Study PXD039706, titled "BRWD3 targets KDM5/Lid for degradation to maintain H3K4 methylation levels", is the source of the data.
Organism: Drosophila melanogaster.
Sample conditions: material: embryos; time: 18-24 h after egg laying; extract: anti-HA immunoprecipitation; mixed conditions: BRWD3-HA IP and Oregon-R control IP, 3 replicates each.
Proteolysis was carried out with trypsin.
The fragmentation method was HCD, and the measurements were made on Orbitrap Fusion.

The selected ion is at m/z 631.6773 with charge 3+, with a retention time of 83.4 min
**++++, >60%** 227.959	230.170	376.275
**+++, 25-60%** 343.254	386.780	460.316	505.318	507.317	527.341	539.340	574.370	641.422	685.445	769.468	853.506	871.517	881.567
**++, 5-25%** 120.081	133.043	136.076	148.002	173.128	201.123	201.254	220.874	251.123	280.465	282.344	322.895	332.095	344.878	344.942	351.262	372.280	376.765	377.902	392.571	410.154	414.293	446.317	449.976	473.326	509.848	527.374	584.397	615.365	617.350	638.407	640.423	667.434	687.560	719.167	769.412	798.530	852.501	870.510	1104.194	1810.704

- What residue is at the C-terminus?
  Lysine (K)

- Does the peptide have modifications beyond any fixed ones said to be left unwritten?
  Yes, it bears a TMT 6/10/11-plex tag on the N-terminus, carbamidomethylation on C10 and a TMT 6/10/11-plex tag on K12.

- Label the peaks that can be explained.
  y_1 = 376.275, y_2 = 507.317, b_1 = 343.254, b_3 = 527.341, b_4 = 640.423, b_5 = 769.468, b_6 = 870.510, b_6-H2O = 852.501, immonium C(cam) = 133.043, tag ion = 230.170

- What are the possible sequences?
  {"[TMT6plex]-LPSIETIENC[Carbamidomethyl]MK[TMT6plex]": "99%"}

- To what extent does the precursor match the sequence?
  Taking 631.6790 as the calculated m/z, the error equals -2.8 ppm.

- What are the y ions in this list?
  y1 and y2.

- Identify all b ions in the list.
  b1, b3, b4, b5 and b6.

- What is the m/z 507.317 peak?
  m/z 507.317 is identified as y_2, representing the last 2 residues (MK), charge 1+.